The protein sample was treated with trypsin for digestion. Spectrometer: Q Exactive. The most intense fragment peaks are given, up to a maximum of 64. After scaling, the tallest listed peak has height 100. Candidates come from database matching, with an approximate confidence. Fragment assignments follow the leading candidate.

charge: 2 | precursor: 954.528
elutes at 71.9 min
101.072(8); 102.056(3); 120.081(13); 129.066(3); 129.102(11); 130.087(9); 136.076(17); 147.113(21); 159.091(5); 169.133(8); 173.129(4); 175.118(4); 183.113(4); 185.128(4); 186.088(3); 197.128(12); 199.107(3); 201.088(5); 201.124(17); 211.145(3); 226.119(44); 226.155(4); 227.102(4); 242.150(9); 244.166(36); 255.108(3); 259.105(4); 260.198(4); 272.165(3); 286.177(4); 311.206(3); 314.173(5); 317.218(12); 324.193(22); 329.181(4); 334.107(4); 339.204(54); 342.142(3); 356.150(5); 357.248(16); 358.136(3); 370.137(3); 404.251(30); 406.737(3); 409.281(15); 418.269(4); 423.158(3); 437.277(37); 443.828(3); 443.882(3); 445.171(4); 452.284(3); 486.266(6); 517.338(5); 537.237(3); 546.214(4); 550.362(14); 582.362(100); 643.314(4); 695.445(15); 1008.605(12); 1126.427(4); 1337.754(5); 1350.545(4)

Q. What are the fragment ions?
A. 147.113 = y_1, 244.166 = y_2, 357.248 = y_3, 582.362 = y_5, 695.445 = y_6, 1008.605 = y_9, 1337.754 = y_12, 129.066 = b_2, 242.150 = b_3, 329.181 = b_4, 129.102 = y_1-H2O, 130.087 = y_1-NH3, 226.155 = y_2-H2O, 101.072 = a_2, 259.105 = int SGN, 286.177 = int TLA, 314.173 = int LAE, 339.204 = int LPQ, 358.136 = int GNAD, 452.284 = int LLPQ, 102.056 = Imm-E

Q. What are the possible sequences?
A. GAISGNADTLAELLPQLPK
Confidence in the match: 99%
Also possible: none close

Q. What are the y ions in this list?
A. y1, y2, y3, y5, y6, y9 and y12.